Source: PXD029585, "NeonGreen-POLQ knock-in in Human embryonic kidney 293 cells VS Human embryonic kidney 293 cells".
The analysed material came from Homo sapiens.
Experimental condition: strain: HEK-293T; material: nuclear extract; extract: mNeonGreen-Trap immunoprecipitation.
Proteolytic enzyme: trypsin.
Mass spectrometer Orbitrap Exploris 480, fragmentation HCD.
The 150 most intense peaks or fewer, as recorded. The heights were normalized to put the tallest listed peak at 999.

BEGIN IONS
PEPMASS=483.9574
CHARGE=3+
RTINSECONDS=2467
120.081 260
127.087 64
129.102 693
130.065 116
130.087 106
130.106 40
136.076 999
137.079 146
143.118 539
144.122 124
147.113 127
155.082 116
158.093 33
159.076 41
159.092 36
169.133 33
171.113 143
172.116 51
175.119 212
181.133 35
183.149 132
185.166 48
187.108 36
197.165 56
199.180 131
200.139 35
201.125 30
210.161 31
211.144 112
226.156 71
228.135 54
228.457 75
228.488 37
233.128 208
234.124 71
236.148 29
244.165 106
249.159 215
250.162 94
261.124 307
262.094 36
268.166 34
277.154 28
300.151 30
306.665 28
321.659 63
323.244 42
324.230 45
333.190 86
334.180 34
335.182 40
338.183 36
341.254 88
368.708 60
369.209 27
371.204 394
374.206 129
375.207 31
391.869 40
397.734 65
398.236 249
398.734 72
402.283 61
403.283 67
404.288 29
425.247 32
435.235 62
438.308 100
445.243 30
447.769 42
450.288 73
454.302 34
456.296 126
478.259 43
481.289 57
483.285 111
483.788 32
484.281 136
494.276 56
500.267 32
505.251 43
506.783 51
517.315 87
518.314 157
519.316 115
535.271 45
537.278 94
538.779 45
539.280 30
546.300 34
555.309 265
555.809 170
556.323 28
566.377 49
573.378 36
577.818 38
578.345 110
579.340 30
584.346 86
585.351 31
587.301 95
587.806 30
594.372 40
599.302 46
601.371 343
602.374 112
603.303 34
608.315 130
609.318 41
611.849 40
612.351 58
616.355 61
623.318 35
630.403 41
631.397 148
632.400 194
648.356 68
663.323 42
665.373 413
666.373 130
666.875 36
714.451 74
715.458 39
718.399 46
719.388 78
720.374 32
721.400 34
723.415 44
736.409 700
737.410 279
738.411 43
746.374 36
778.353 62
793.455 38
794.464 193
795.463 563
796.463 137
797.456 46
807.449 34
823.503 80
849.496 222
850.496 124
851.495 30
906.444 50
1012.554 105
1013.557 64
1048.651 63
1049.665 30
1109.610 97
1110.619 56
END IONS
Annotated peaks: 147.113 y1 | 578.345 y4 | 665.373 y5 | 333.190 y5^2+ | 736.409 y6 | 368.708 y6^2+ | 849.496 y7 | 425.247 y7^2+ | 1012.554 y8 | 506.783 y8^2+ | 1109.610 y9 | 555.309 y9^2+ | 611.849 y10^2+ | 341.254 b3 | 438.308 b4 | 601.371 b5 | 714.451 b6 | 129.102 y1-H2O | 130.087 y1-NH3 | 718.399 y6-H2O | 719.388 y6-NH3 | 546.300 y9-H2O^2+ | 210.161 b2-H2O | 211.144 b2-NH3 | 323.244 b3-H2O | 324.230 b3-NH3 | 584.346 b5-NH3 | 573.378 a5 | 374.206 IPY internal | 445.243 PYIA internal | 120.081 immonium F | 136.076 immonium Y | 130.106 y1-H2O iso1 | 137.079 immonium Y iso1 | 369.209 y6^2+ iso1 | 375.207 IPY internal iso1 | 555.809 y9^2+ iso1 | 585.351 b5-NH3 iso1 | 602.374 b5 iso1 | 612.351 y10^2+ iso1 | 666.373 y5 iso1 | 715.458 b6 iso1 | 737.410 y6 iso1 | 738.411 y6 iso2 | 850.496 y7 iso1 | 851.495 y7 iso2 | 1013.557 y8 iso1 | 1110.619 y9 iso1
Top hit: KVIPYIASQFRK, 99%
PTMs: none
Chemical formula: C69H112N18O16
Calculated monoisotopic mass: 1448.8504 Da
Intensity explained: 45%
Cleavages seen: 8 of 11
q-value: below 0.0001
Neutral mass: 1448.850 Da
Order not fixed by the main ion series: K1-V2, Q9-R11